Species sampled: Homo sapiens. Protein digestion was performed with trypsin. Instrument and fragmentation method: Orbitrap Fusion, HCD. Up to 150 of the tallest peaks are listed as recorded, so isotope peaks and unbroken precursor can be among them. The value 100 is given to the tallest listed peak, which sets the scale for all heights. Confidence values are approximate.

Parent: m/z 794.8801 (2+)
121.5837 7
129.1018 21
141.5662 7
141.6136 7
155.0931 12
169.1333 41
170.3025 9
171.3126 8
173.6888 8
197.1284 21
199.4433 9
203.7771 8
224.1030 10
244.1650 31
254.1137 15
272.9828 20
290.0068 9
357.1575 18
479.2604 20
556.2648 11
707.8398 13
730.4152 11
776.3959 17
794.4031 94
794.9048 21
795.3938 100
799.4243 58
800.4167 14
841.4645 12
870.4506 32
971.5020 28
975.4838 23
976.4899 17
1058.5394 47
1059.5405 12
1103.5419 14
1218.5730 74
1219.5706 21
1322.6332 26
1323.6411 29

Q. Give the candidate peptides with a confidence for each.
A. SSPVC[Carbamidomethyl]STAPVETEPK
Confidence: very high

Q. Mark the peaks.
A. 1218.5730 y(11) | 799.4243 y(7) | 1058.5394 y(10) | 169.1333 internal-PV-CO | 870.4506 y(8) | 244.1650 y(2) | 971.5020 y(9) | 1219.5706 y(11) M+1 | 197.1284 internal-PV | 129.1018 y(1)-H2O | 357.1575 internal-PVC[Carbamidomethyl] | 254.1137 b(3)-H2O | 707.8398 y(13)(2+) | 1059.5405 y(10) M+1

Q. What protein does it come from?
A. Autophagy-related protein 2 homolog B (ATG2B, Q96BY7), residues 239 to 253.